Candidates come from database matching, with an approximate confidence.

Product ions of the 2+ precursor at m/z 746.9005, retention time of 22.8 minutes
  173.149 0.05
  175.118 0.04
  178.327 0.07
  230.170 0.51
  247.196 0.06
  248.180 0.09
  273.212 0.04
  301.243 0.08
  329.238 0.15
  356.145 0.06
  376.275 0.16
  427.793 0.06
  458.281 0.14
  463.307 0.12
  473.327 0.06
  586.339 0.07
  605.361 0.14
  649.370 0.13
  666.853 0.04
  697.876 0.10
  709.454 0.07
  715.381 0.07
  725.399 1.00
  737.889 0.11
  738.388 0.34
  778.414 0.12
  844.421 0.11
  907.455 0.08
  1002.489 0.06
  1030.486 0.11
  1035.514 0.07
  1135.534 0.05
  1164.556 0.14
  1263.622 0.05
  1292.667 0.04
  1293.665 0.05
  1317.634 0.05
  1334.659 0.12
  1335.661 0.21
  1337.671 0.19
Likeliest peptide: [+229.1629]-VEQEEGESK[+229.1629]
P(correct): 0.99
Competing matches: nothing close
PTMs: a TMT 6/10/11-plex tag on the N-terminus and a TMT 6/10/11-plex tag on K9; Formula: C57[13C]8H107N13[15N]2O24; Theoretical neutral mass: 1491.7822 Da; Error: +2.8 ppm; Protein: C->U-editing enzyme APOBEC-2 (Apobec2, Q9WV35); Species: Mus musculus; Observed mass: 1491.786 Da; Cleavage: one end was not made by the enzyme
Peak identities:
230.17: tag ion
301.24: a1
329.24: b1
376.28: y1
458.28: b2
463.31: y2
586.34: b3
649.37: y4
715.38: b4
737.89: precursor-H2O^2+
738.39: precursor-NH3^2+
778.41: y5
844.42: b5
907.46: y6
1002.49: a7
1030.49: b7
1035.51: y7
1164.56: y8

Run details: The analysed material came from Mus musculus. Protease: trypsin. MS used: Orbitrap Fusion Lumos.